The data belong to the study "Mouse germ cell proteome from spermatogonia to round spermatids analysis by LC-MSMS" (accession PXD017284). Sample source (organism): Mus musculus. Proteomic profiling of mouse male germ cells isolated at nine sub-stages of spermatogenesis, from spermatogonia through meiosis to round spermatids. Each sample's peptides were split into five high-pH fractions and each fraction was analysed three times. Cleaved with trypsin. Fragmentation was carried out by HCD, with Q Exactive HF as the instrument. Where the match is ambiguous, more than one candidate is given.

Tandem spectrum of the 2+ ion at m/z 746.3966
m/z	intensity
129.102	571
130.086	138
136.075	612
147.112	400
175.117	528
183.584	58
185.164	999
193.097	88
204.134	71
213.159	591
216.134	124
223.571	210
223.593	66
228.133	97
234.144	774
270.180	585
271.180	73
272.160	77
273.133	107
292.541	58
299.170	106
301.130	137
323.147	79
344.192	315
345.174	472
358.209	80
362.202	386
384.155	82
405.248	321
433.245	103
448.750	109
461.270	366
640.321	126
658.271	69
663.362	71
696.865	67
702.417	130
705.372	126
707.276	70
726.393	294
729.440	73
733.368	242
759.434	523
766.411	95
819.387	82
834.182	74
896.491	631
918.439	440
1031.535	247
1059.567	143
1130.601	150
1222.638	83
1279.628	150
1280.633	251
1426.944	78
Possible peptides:
  VLGYYHGQIVQSK [firm]
Calculated mass: 1490.7882 Da; Share of listed intensity explained: 80%; Cleavages seen: 12 of 12; Neutral mass: 1490.779 Da; Residues the ladder does not order: none
Peak identities: y1 (147.112); y2 (234.144); y3 (362.202); y4 (461.270); y6 (702.417); y7 (759.434); y8 (896.491); y8^2 (448.750); y9 (1059.567); y11 (1279.628); y11^2 (640.321); y12^2 (696.865); b2 (213.159); b3 (270.180); b4 (433.245); b6 (733.368); b8 (918.439); b9 (1031.535); b10 (1130.601); y1-H2O (129.102); y1-NH3 (130.086); y2-H2O (216.134); y3-H2O (344.192); y3-NH3 (345.174); a2 (185.164); a4 (405.248); a6 (705.372); int. VQ (228.133); int. YH-CO (273.133); int. GQI (299.170); int. YH (301.130); int. HGQ (323.147); int. GYY (384.155); Y immonium (136.075)